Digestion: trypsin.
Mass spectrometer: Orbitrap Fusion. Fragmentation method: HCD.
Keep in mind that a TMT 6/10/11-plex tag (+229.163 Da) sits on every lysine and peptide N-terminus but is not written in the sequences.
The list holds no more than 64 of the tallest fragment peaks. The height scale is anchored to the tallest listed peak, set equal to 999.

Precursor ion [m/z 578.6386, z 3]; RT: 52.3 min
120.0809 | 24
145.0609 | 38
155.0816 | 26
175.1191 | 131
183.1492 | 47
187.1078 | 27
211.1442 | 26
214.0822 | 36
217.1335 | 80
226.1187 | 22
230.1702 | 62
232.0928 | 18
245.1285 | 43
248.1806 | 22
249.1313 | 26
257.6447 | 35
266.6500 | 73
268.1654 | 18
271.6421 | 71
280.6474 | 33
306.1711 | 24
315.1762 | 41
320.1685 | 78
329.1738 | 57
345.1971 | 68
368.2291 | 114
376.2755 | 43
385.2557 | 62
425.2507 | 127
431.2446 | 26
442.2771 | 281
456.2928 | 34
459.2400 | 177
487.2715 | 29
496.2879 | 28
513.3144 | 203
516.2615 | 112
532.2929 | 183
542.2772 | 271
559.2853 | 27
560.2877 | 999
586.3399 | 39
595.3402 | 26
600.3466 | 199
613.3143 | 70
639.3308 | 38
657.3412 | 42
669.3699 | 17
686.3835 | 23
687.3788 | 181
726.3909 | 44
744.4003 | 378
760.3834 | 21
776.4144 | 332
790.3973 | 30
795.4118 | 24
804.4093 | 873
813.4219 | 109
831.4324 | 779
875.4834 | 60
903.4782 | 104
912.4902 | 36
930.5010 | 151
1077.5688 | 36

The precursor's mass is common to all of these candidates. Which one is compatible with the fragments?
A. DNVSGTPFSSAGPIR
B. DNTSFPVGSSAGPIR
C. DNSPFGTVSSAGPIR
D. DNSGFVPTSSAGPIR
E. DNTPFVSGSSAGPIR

DNTPFVSGSSAGPIR, listed as E.

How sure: near certain
Matched peaks: 560.2877 [b3], 804.4093 [b5], 831.4324 [y9], 744.4003 [y8], 776.4144 [a5], 442.2771 [y4], 542.2772 [b3-H2O], 513.3144 [y5], 600.3466 [y6], 532.2929 [a3], 687.3788 [y7], 459.2400 [b2], 930.5010 [y10], 175.1191 [y1], 425.2507 [y4-NH3], 368.2291 [y3-NH3], 813.4219 [y9-H2O], 903.4782 [b6], 217.1335 [int. PF-CO], 345.1971 [b1], 230.1702 [intact tag], 385.2557 [y3], 875.4834 [a6], 183.1492 [int. PI-CO], 726.3909 [y8-H2O], 245.1285 [int. PF], 657.3412 [b4], 639.3308 [b4-H2O], 145.0609 [int. SG], 912.4902 [y10-H2O], 214.0822 [int. SGS-H2O], 1077.5688 [y11], 496.2879 [y5-NH3], 187.1078 [int. VS], 211.1442 [int. PI], 155.0816 [int. GP], 431.2446 [a2], 120.0809 [imm F], 226.1187 [int. AGP], 232.0928 [int. SGS], 268.1654 [int. GPI], 669.3699 [y7-H2O]